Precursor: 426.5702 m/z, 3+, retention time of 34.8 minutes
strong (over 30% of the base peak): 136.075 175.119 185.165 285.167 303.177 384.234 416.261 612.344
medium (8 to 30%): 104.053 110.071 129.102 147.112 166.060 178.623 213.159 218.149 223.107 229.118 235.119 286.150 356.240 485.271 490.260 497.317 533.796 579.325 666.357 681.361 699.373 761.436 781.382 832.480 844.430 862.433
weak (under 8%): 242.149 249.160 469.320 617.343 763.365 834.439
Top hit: RQVLDSYIQR
Probability correct: 99%
Next best: n/a
Elemental formula: C55H92N18O17
Calculated mass: 1276.6888 Da
Precursor error: -0.0 ppm
Share of listed intensity explained: 78%
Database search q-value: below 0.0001
Precursor neutral mass: 1276.689 Da
Peak labels: 136.075 imm Y | 175.119 y1 | 185.165 int(VL-CO) | 213.159 int(VL) | 229.118 int(LD) | 242.149 int(IQ) | 249.160 b4²⁺ | 285.167 b2 | 286.150 y2-NH3 | 303.177 y2 | 356.240 a3 | 384.234 b3 | 416.261 y3 | 469.320 a4 | 497.317 b4 | 579.325 y4 | 612.344 b5 | 666.357 y5 | 681.361 b6-H2O | 699.373 b6 | 763.365 y6-H2O | 781.382 y6 | 834.439 a7 | 844.430 b7-H2O | 862.433 b7

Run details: The sample was taken from Maribacter sp. MAR_2009_72. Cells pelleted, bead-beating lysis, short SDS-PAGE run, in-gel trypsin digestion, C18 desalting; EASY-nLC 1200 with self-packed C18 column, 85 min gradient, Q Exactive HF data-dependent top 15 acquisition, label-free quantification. Experimental condition: strain: MAR_2009_72 (DSM 29384); material: cells; medium: HaHa_100V with 0.3 g/L casamino acids; treatment: galactose; dose: 2 g/L; time: harvest at OD600 0.25. Digest: trypsin. The measurements used Q Exactive HF as the mass spectrometer and HCD for fragmentation.